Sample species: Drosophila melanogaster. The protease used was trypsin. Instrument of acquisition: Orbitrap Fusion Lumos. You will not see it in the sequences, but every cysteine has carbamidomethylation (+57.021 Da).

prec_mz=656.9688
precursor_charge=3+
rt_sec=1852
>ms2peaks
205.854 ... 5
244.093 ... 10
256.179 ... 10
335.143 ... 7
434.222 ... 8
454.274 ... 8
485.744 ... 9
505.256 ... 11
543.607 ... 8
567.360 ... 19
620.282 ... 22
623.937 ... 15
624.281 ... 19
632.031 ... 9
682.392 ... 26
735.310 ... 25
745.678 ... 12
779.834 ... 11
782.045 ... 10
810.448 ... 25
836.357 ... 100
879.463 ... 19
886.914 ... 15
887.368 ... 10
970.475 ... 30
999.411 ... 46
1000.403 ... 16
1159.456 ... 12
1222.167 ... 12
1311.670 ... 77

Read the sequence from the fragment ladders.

In neutral form, the 3+ precursor at m/z 656.9688 has a mass of 1967.885 Da.

y series read C-terminus first; origin at water plus a proton (19.018):
y2 335.143: +316.125 = maybe C(+57.02) + R; order not shown
y3 434.222: +99.079 = V
y4 505.256: +71.034 = A
y5 620.282: +115.026 = D
y6 735.310: +115.028 = D
y7 836.357: +101.047 = T
y8 999.411: +163.054 = Y
y9 1159.456: +160.045 = C(+57.02)
From: last y ion; to: whole peptide (MH+); difference: 809.44 = residues not identified by this step

b-ion ladder, read starting at the N-terminus, from a single proton (1.007):
b2 256.179: +255.172 = maybe R + V; order not shown
b4 454.274: +198.095 = maybe P + T; order not shown
b5 567.360: +113.086 = L/I
b6 682.392: +115.032 = D
b7 810.448: +128.056 = Q
b8 970.475: +160.027 = C(+57.02)

Result: {255.172}{198.095}LDQCYTDDAV{316.125}, incomplete where a mass is shown. Leu and Ile weigh the same, so both are written L.

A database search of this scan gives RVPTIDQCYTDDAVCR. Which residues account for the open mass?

255.172: RV, 255.170 by calculation
198.095: PT, 198.100 by calculation
316.125: C(+57.02)R, 316.132 by calculation
Peptide mass: 1967.883 Da (calculated).

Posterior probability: 0.99
Peak labels: [(244.093, "DQ internal"), (256.179, "b2"), (335.143, "y2"), (434.222, "y3"), (454.274, "b4"), (485.744, "b8^2+"), (505.256, "y4"), (567.360, "b5"), (620.282, "y5"), (682.392, "b6"), (735.310, "y6"), (810.448, "b7"), (836.357, "y7"), (970.475, "b8"), (999.411, "y8"), (1159.456, "y9")]